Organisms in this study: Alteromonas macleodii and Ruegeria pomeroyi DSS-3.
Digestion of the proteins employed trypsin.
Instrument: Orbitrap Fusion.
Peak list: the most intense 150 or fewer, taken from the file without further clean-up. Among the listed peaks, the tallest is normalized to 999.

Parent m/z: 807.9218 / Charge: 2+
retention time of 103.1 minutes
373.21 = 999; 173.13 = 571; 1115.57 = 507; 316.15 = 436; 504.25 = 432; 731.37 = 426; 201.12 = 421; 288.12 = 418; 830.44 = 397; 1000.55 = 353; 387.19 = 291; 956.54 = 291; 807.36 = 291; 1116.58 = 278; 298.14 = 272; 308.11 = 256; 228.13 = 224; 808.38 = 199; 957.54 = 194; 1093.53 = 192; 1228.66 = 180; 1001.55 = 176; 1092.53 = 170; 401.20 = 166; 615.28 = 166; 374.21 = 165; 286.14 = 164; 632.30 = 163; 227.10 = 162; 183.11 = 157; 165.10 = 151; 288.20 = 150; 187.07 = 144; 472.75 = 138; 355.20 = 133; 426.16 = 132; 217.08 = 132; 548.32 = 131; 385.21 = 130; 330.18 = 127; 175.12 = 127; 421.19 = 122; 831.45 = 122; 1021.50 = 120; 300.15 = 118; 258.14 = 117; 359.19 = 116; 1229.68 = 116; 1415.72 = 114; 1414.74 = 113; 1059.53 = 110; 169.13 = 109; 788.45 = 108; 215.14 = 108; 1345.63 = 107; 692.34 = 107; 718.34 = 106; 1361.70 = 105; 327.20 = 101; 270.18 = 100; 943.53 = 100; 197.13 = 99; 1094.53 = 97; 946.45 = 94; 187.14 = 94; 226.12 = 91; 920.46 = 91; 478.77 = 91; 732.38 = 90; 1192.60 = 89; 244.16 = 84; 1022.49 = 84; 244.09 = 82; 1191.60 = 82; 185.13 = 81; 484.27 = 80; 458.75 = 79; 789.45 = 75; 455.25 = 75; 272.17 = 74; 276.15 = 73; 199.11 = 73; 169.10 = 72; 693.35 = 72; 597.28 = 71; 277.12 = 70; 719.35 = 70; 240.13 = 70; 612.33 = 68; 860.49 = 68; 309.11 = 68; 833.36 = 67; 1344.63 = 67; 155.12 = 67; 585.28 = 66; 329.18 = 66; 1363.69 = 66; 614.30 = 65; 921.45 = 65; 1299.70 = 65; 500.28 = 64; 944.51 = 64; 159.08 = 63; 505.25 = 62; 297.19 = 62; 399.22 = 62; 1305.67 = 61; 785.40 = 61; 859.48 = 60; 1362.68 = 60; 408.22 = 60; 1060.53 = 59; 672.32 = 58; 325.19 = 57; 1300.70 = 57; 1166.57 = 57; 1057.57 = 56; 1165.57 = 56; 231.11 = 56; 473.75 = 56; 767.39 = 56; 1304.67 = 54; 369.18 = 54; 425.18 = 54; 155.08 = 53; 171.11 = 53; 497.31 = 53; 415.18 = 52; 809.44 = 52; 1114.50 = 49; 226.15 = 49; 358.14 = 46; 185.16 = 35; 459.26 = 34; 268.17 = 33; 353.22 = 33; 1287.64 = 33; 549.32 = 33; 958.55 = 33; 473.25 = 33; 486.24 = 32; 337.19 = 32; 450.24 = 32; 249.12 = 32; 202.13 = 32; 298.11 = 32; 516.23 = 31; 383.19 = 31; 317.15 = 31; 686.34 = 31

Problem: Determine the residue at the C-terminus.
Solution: Lysine (K)

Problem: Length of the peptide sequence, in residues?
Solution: It has 15 residues.

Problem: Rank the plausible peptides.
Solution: VTDALDGLVVQMPEK
Match confidence: 0.99

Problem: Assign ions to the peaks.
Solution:
- internal DA-28, 159.08
- internal GL, 171.11
- a2, 173.13
- b2-18, 183.11
- internal AL, 185.13
- internal DA, 187.07
- internal PE-28, 199.11
- b2, 201.12
- b2 isotope, 202.13
- internal TD, 217.08
- internal PE, 227.10
- internal VQ, 228.13
- y2-18, 258.14
- internal GLV, 270.18
- y2, 276.15
- internal LDG, 286.14
- internal TDA, 288.12
- b3-18, 298.14
- internal DAL, 300.15
- b3, 316.15
- b3 isotope, 317.15
- internal VVQ, 327.20
- y3-18, 355.20
- internal MPE, 358.14
- a4, 359.19
- b4-18, 369.18
- y3, 373.21
- y3 isotope, 374.21
- internal DGLV, 385.21
- b4, 387.19
- internal LDGL, 399.22
- internal TDAL, 401.20
- internal DALD, 415.18
- y4-18, 486.24
- b5, 500.28
- y4, 504.25
- y4 isotope, 505.25
- b6-18, 597.28
- y5-18, 614.30
- y5-17, 615.28
- b7, 672.32
- y6, 731.37
- y6 isotope, 732.38
- b8-18, 767.39
- b8, 785.40
- y7, 830.44
- y7 isotope, 831.45
- y8, 943.53
- y9, 1000.55
- y9 isotope, 1001.55
- y10, 1115.57
- y10 isotope, 1116.58
- y11, 1228.66
- y11 isotope, 1229.68
- y12, 1299.70
- y12 isotope, 1300.70
- y13, 1414.74

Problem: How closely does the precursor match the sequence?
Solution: -2.7 ppm, based on a calculated m/z of 807.9240.

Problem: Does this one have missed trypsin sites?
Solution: None.